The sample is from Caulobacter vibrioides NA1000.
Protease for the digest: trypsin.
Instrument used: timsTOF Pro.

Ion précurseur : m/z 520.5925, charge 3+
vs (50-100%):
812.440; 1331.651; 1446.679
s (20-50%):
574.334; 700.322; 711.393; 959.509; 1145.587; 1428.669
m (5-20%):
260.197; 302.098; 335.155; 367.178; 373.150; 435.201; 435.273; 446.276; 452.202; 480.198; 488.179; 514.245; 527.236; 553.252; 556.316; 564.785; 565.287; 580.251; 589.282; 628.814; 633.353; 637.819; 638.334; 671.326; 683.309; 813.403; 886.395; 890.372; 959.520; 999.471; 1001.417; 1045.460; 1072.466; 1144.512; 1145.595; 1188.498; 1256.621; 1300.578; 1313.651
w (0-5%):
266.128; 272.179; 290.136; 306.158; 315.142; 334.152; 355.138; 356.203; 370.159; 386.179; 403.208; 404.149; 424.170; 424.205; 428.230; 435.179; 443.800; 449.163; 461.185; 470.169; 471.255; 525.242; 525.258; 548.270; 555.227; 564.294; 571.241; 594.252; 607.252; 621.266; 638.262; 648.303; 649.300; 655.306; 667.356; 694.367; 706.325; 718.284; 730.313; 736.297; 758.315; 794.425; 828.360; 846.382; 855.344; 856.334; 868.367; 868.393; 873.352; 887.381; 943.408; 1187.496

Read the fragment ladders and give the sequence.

The precursor m/z of 520.5925 at charge 3+ translates to a neutral mass of 1558.756 Da.

We read the y series from the C-terminus, starting from water plus a proton (19.018):
y2 260.197: +241.179 = a gap that could be K + L/I
y3 446.276: +186.079 = W
y4 574.334: +128.058 = Q
y5 711.393: +137.059 = H
y6 812.440: +101.047 = T
y7 959.509: +147.069 = F
y8 1145.587: +186.078 = W
y? 1331.651: +186.064 = a gap that could be W, or A + D, or E + G
y? 1446.679: +115.028 = D
What remains between the final y ion and the whole peptide (MH+)? 113.08 = L/I

What the steps support is LD[186.064 Da]WFTHQW[241.179 Da]; they leave the rest open. L is written for L/I.

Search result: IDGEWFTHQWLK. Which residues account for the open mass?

186.064 Da is GE, whose residues add up to 186.064.
241.179 Da is LK, whose residues add up to 241.179.
Total: 1558.757 Da calculated, 1558.756 Da from the precursor.

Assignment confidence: high, 99%
Assigned peaks: [(260.20, "y2"), (302.10, "int(DGE)"), (306.16, "int(WF-CO)"), (334.15, "int(WF)"), (355.14, "int(GEW-H2O)"), (356.20, "y5++"), (373.15, "int(GEW)"), (386.18, "int(FTH)"), (428.23, "int(QWL)"), (435.20, "int(WFT)"), (446.28, "y3"), (452.20, "int(HQW)"), (471.26, "y7-H2O++"), (488.18, "int(DGEW)"), (514.25, "int(FTHQ)"), (553.25, "int(THQW)"), (564.29, "y8-H2O++"), (564.79, "y8-NH3++"), (565.29, "int(HQWL)"), (574.33, "y4"), (628.81, "y9-H2O++"), (637.82, "y9++"), (694.37, "y5-NH3"), (711.39, "y5"), (730.31, "b6-H2O"), (794.43, "y6-H2O"), (812.44, "y6"), (959.51, "y7"), (1145.59, "y8"), (1256.62, "y9-H2O"), (1300.58, "b10"), (1313.65, "y10-H2O"), (1331.65, "y10"), (1428.67, "y11-H2O"), (1446.68, "y11")]